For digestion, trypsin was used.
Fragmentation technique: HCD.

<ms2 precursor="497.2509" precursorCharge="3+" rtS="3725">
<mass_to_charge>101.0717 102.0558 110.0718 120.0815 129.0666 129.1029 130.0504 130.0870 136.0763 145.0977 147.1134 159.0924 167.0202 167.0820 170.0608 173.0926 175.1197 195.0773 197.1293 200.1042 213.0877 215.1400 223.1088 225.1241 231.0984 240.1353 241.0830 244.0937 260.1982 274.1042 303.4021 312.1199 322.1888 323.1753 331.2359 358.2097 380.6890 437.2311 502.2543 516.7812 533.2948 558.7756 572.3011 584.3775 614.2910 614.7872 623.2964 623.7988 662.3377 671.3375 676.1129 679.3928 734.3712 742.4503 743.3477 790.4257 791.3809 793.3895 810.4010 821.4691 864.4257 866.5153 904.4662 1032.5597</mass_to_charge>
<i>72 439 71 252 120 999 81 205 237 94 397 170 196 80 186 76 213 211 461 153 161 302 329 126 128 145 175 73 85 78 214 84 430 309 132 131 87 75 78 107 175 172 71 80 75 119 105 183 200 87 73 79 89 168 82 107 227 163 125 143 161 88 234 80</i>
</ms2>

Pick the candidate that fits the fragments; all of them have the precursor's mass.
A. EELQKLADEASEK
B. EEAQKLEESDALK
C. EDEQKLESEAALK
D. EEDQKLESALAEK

B - EEAQKLEESDALK. Tally of matched b and y ions: 1 for A, 9 for B, 4 for C and 2 for D.

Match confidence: confident, 99%
Ion assignments:
- y1, 147.1134
- y2, 260.1982
- y3, 331.2359
- y5, 533.2948
- y6, 662.3377
- y7, 791.3809
- y8, 904.4662
- y9, 1032.5597
- y9++, 516.7812
- y1-H2O, 129.1029
- y1-NH3, 130.0870
- y10-NH3++, 572.3011
- b2-H2O, 241.0830
- b3-H2O, 312.1199
- b7-H2O, 810.4010
- a1, 102.0558
- a2, 231.0984
- internal SDA, 274.1042
- Q immonium, 101.0717